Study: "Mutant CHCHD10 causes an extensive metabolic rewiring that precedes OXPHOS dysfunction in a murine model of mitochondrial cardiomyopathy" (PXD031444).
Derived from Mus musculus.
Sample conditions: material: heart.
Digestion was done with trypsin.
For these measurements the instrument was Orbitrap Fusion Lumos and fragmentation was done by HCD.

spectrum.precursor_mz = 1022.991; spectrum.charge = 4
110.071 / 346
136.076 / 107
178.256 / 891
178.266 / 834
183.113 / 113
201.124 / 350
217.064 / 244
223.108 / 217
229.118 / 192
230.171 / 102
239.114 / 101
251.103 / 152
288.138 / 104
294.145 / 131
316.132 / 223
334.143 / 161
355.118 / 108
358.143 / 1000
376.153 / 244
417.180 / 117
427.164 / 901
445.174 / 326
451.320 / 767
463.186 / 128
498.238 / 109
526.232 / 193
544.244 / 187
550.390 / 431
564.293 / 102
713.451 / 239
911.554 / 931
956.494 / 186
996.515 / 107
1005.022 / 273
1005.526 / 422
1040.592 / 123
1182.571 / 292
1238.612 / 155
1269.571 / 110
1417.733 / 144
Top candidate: EVM(ox)SVSYASTNLEWLHGC(cam)PPPYHTFEEPTYVK(tmtpro), probability 90%
PTMs: oxidation on M3, carbamidomethylation on C18 and a TMTpro tag on K32; Calculated monoisotopic mass: 4087.9297 Da; Intensity explained: 63%; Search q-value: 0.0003; Observed mass: 4087.935 Da; Order taken from the database: E1-V2, V5-W14, L15-C18, P20-E26, P28-T29
Assigned peaks:
ion	m/z
imm(H)	110.07
imm(Y)	136.08
a2	201.12
int. SY-CO	223.11
b2	229.12
int. HT	239.11
int. SY	251.10
int. VM(ox)S-H2O	316.13
int. VM(ox)S	334.14
int. HGC(cam)	355.12
b3-H2O	358.14
b3	376.15
b4-H2O	445.17
y1	451.32
b4	463.19
b5-H2O	544.24
y2	550.39
y3	713.45
y5	911.55
y13(2+)	956.49
y14-NH3(2+)	996.52
y14(2+)	1005.02
y14(2+) 13C	1005.53
y6	1040.59
y18(2+)	1238.61